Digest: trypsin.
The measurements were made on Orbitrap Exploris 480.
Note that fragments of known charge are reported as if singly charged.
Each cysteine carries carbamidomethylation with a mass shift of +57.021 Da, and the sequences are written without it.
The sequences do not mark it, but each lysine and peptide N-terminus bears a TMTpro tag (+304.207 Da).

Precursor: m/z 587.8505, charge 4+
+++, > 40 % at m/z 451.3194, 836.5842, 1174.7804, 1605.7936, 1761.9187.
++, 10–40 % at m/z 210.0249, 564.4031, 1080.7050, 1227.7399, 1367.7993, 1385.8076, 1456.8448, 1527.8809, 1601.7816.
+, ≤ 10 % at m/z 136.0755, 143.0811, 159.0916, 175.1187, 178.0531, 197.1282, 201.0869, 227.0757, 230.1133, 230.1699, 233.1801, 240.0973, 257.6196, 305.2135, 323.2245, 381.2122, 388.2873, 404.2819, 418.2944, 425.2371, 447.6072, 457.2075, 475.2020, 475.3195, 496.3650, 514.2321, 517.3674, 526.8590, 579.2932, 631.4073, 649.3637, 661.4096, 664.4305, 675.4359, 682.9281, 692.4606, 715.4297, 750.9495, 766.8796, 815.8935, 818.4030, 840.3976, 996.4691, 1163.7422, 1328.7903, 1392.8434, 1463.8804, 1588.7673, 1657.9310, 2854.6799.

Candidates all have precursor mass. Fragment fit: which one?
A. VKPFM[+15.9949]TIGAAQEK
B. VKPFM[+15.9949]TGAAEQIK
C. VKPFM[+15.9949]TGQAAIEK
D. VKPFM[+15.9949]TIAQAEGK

B, peptide VKPFM[+15.9949]TGAAEQIK. b and y ions matched: 6 for A, 11 for B, 7 for C and 6 for D.

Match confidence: very high
Assigned peaks:
451.32	y1+
564.40	y2+
692.46	y3+
404.28	b1+
836.58	b2+
1080.71	b4+
1227.74	b5+
1328.79	b6+
1385.81	b7+
1456.84	b8+
1527.88	b9+
675.44	y3-NH3+
1163.74	b5-CH4SO+
1367.80	b7-H2O+
1392.84	b8-CH4SO+
1463.88	b9-CH4SO+
230.11	TGA internal
305.21	cleaved tag